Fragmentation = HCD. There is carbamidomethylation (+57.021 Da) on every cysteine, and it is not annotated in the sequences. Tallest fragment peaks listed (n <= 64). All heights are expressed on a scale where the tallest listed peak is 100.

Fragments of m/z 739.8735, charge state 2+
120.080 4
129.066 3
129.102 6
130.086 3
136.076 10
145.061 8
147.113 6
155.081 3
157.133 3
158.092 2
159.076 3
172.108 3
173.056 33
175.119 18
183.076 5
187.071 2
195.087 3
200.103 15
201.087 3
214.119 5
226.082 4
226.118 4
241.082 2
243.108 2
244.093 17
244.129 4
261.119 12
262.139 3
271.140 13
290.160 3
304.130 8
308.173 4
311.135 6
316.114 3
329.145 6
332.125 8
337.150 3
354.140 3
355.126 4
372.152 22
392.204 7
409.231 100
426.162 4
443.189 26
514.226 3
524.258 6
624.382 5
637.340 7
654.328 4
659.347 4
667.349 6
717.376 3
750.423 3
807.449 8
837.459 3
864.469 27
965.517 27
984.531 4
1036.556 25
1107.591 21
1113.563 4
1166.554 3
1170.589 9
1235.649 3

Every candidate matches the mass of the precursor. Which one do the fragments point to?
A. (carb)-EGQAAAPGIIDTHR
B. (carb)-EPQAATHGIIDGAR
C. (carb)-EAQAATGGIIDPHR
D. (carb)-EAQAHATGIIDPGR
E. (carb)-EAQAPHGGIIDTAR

C. Looking at matched b and y ions, we get 2 for A, 2 for B, 16 for C, 8 for D and 8 for E.

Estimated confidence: near certain, 99%
Ions assigned: 175.119 (y1), 409.231 (y3), 524.258 (y4), 637.340 (y5), 750.423 (y6), 807.449 (y7), 864.469 (y8), 965.517 (y9), 1036.556 (y10), 1107.591 (y11), 1235.649 (y12), 173.056 (b1), 244.093 (b2), 372.152 (b3), 443.189 (b4), 514.226 (b5), 158.092 (y1-NH3), 392.204 (y3-NH3), 226.082 (b2-H2O), 354.140 (b3-H2O), 355.126 (b3-NH3), 426.162 (b4-NH3), 145.061 (a1), 159.076 (int. TG), 172.108 (int. AQ-CO), 200.103 (int. AQ), 226.118 (int. AAT-H2O), 244.129 (int. AAT), 271.140 (int. AQA)